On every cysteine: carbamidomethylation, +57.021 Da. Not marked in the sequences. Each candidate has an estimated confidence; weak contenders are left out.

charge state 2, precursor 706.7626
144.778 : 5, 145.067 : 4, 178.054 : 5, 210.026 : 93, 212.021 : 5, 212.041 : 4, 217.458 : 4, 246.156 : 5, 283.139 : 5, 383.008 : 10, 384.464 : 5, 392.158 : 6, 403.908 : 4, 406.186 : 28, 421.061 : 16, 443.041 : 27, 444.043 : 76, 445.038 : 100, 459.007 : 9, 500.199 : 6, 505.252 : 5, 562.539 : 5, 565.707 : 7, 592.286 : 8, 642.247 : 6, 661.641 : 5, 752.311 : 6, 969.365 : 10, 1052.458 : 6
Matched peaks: 246.156 -> y2 | 406.186 -> y3 | 505.252 -> y4 | 592.286 -> y5 | 752.311 -> y6 | 969.365 -> y8 | 642.247 -> y11 2+
Leading candidate: EPGCGCCSVCAR
Confidence in the match: high
Formula: C51H85N19O20S4; Theoretical neutral mass: 1411.5101 Da; Taxon: Homo sapiens; Observed mass: 1411.511 Da

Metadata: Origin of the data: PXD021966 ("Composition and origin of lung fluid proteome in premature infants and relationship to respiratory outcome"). Material from Homo sapiens was analysed. Recorded for this sample: material: tracheal aspirate; clinical group: intubated premature infant with lung injury. Digest: trypsin. MS2 spectra: HCD, acquired on Q Exactive.